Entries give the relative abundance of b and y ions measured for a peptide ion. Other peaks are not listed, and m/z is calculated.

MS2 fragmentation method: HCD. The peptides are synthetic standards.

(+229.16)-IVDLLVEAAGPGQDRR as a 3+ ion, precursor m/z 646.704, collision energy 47
166.114 24 y2^2
175.119 34 y1
331.220 14 y2
343.254 21 b1
364.694 4 y6^2
393.204 4 y7^2
428.723 2 y8^2
442.323 11 b2
464.241 4 y9^2
557.350 100 b3
670.434 56 b4
783.518 31 b5
882.586 4 b6
1011.629 2 b7

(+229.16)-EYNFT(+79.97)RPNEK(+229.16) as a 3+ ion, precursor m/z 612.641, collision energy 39
358.711 14 y4^2
359.213 39 b1
376.276 48 y1
436.761 12 y5^2
505.318 19 y2
522.276 18 b2
619.361 21 y3
636.319 41 b3
716.414 100 y4
783.387 28 b4
872.515 2 y5

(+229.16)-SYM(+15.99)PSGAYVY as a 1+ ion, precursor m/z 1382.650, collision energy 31
281.150 2 y2
317.202 37 b1
480.266 100 b2
627.301 85 b3
724.354 3 b4
756.356 37 y7
811.386 15 b5
868.407 20 b6
939.444 40 b7
1102.508 52 b8
1201.576 30 b9

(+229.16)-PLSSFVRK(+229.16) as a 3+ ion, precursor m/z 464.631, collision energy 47
266.692 2 y2^2
316.226 4 y3^2
327.223 5 b1
376.276 100 y1
389.760 3 y4^2
433.276 1 y5^2
440.307 46 b2
476.793 4 y6^2
508.808 2 b7^2
527.339 57 b3
532.377 2 y2
533.335 3 y7^2
614.371 49 b4
761.440 14 b5
865.546 3 y5
952.578 7 y6
1065.662 7 y7

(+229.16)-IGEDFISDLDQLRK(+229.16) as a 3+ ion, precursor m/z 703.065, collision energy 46
266.692 1 y2^2
323.234 2 y3^2
343.254 18 b1
376.276 38 y1
387.263 28 y4^2
400.276 9 b2
444.777 1 y5^2
501.319 24 y6^2
529.318 14 b3
532.377 2 y2
558.832 1 y7^2
602.348 3 y8^2
644.345 100 b4
645.461 1 y3
658.890 2 y9^2
732.425 5 y10^2
773.519 13 y4
791.414 35 b5
882.970 2 y13^2
888.546 3 y5
904.498 7 b6
991.530 2 b7
1001.630 9 y6
1106.557 16 b8
1116.657 3 y7
1203.689 8 y8
1316.774 3 y9
1334.668 3 b10
1463.842 2 y10
1764.933 1 y13

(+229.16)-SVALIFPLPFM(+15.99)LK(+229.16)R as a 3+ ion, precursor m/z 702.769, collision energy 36
175.119 13 y1
266.692 2 y2^2
317.202 16 b1
323.234 3 y3^2
416.271 18 b2
487.308 46 b3
518.812 10 y6^2
532.377 2 y2
600.392 83 b4
623.881 13 y8^2
645.461 3 y3
697.415 12 y9^2
713.476 100 b5
753.957 3 y10^2
792.496 1 y4
810.499 3 y11^2
846.018 4 y12^2
860.544 73 b6
895.552 2 y13^2
939.565 4 y5
957.597 4 b7
966.593 2 b13^2
1036.617 15 y6
1070.681 14 b8
1149.702 2 y7
1246.754 14 y8
1393.823 5 y9
1506.907 1 y10

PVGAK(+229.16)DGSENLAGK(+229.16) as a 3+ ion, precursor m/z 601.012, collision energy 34
197.128 17 b2
254.150 8 b3
325.187 4 b4
341.726 6 b5^2
376.276 19 y1
399.240 10 b6^2
433.297 76 y2
471.266 7 b8^2
504.334 100 y3
535.788 13 b9^2
592.809 32 b10^2
617.418 28 y4
649.351 14 b11^2
682.445 3 b5
684.870 4 b12^2
731.461 14 y5
738.925 7 y10^2
774.443 6 y11^2
802.954 54 y12^2
852.488 10 y13^2
860.504 4 y6
941.525 3 b8
1004.557 4 y8